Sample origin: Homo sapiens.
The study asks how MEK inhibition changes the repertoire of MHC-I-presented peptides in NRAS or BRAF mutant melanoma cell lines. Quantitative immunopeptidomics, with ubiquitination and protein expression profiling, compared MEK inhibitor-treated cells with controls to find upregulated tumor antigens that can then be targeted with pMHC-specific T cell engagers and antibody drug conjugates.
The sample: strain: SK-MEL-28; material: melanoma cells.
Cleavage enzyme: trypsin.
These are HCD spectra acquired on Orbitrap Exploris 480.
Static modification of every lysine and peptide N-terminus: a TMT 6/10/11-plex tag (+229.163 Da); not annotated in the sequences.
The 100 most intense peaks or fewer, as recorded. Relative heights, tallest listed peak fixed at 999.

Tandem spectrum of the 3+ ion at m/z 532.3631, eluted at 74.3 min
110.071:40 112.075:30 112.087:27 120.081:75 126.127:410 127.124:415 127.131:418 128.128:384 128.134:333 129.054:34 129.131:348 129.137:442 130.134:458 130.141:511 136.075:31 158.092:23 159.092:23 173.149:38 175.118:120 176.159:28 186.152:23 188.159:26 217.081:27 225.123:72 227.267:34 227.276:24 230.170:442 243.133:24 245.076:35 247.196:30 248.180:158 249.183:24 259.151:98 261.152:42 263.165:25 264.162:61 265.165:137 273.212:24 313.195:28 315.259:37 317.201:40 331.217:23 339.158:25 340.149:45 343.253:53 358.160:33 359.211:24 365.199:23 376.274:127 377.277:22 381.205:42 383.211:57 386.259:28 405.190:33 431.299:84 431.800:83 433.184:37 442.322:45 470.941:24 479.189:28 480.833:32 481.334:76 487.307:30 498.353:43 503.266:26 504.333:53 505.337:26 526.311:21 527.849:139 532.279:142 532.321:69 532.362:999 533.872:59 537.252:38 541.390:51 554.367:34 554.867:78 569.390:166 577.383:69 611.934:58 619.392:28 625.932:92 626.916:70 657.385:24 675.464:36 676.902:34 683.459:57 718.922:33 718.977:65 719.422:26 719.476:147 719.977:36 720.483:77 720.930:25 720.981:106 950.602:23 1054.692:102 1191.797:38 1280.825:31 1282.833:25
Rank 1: IVVPKAAIVAR - 0.99
Molecular formula: C69[13C]8H137N17[15N]2O16 | Calculated mass: 1594.0700 Da | Explained intensity: 64% | Backbone bonds with an ion: 8 of 10 | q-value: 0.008 | Organism: Homo sapiens | Order not fixed by the main ion series: P4-K5
Ion assignments: imm. R-NH3 = 112.087, tag reporter = 126.127, tag reporter = 127.124, tag reporter = 127.131, tag reporter = 128.128, tag reporter = 128.134, tag reporter = 129.131, tag reporter = 129.137, tag reporter = 130.134, tag reporter = 130.141, y1-NH3 = 158.092, y1 = 175.118, whole tag = 230.170, a1 = 315.259, b1 = 343.253, b2 = 442.322, b5 2+ = 498.353, y8 2+ = 527.849, prec 3+ = 532.362, b3 = 541.390, b7 2+ = 569.390, y9 2+ = 577.383, b8 2+ = 625.932, y10 2+ = 626.916, b9 2+ = 675.464, y8 = 1054.692